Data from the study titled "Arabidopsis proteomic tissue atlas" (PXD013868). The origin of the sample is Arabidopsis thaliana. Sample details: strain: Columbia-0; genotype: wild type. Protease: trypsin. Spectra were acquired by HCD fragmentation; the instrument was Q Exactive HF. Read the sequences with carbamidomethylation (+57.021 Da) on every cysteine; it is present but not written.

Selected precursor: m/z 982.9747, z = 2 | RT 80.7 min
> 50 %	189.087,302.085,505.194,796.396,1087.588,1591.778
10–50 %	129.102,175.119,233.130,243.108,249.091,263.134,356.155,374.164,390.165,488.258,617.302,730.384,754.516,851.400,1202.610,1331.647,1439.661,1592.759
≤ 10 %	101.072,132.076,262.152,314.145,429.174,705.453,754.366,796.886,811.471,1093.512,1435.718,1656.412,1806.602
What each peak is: {"immonium Q": 101.072, "y1": 175.119, "b2": 189.087, "internal GQQ": 314.145, "b4-H2O": 356.155, "b4": 374.164, "internal PYE": 390.165, "y4": 488.258, "internal PYED": 505.194, "y5": 617.302, "y6": 730.384, "y13^2+": 796.396, "y9": 1087.588, "y10": 1202.610, "y11": 1331.647, "y13": 1591.778}
Top hit: STGQPYEDPFLLEGQQR
Reliability: 0.99
PTMs: none
Molecular formula: C86H129N23O30
Error: +3.7 ppm
Intensity explained: 63%
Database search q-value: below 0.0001
Protein match: Beta-1,4-N-acetylglucosaminyltransferase family protein (At2g13290, Q9SKF0)
Neutral mass: 1963.935 Da